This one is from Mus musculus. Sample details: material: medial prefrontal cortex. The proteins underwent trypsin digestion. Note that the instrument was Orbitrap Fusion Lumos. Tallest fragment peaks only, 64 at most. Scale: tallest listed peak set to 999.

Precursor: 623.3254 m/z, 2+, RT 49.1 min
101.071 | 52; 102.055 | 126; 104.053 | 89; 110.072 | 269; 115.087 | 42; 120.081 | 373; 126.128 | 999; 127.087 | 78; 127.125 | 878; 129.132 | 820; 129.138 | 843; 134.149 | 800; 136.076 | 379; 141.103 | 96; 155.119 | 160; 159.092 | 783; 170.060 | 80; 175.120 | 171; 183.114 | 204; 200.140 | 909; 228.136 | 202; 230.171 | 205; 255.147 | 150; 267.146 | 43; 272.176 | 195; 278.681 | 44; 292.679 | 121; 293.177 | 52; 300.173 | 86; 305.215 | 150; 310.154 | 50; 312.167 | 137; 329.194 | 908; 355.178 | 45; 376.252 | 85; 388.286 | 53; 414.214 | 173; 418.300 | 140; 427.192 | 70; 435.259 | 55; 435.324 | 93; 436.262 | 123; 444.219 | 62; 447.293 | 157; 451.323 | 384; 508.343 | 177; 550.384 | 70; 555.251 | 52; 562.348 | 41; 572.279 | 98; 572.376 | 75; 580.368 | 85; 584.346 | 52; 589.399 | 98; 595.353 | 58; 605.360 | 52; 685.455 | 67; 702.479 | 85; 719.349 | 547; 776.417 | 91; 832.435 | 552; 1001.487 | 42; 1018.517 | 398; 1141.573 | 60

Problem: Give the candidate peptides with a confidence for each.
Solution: NLWLFQDGPR
Chance of being right: 0.99
Could also be: none

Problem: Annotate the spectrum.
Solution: 101.071 (imm(Q)); 120.081 (imm(F)); 159.092 (imm(W)); 175.120 (y1); 200.140 (a2); 228.136 (b2); 255.147 (y2-NH3); 272.176 (y2); 312.167 (y3-NH3); 329.194 (y3); 414.214 (b3); 427.192 (y4-NH3); 444.219 (y4); 555.251 (y5-NH3); 572.279 (y5); 719.349 (y6); 832.435 (y7); 1001.487 (y8-NH3); 1018.517 (y8)

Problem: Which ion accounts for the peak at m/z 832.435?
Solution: The m/z 832.435 peak is y7, meaning the last 7 residues (LFQDGPR), charge 1+.

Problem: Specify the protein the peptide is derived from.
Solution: Plexin-B1 (Plxnb1, Q8CJH3), residues 937 to 946.

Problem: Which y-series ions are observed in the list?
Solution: y1, y2, y3, y4, y5, y6, y7 and y8.